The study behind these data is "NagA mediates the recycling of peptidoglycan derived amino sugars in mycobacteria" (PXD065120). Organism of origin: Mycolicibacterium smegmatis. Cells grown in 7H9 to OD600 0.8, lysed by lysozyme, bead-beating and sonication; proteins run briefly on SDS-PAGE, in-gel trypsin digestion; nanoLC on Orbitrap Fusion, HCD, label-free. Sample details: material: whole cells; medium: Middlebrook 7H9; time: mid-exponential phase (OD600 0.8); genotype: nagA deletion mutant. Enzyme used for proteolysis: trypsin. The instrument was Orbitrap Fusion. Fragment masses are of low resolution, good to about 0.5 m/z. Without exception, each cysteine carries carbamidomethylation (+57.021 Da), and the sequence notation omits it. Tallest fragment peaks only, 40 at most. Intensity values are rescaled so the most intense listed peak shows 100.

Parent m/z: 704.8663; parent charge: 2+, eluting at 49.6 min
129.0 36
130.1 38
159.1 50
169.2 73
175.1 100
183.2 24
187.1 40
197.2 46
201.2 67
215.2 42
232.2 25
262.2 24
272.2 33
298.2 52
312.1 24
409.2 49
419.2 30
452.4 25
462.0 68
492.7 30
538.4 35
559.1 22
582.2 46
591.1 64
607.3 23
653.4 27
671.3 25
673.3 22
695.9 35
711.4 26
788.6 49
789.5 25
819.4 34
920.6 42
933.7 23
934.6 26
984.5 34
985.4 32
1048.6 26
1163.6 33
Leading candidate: DIPVTLVM(+15.99)DHPR, 0.99
Elemental formula: C61H101N17O19S
Theoretical neutral mass: 1407.7180 Da
Precursor error: +0.0 ppm
Share of listed intensity explained: 34%
Cleavages seen: 6 of 11
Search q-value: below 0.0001
Protein match: Polyketide synthase (pks, Q3L885)
Protein's organism: Mycolicibacterium smegmatis
Measured neutral mass: 1407.718 Da
Peak identities: 175.1 -> y1+ +R | 272.2 -> y2+ +P | 409.2 -> y3+ +H | 671.3 -> y5+ +M(+15.99)D | 984.5 -> y8+ +TLV | 492.7 -> y8++ | 591.1 -> y10++ +PV | 653.4 -> y5-H2O+ | 201.2 -> a2+ | 298.2 -> a3+ | 695.9 -> p-H2O++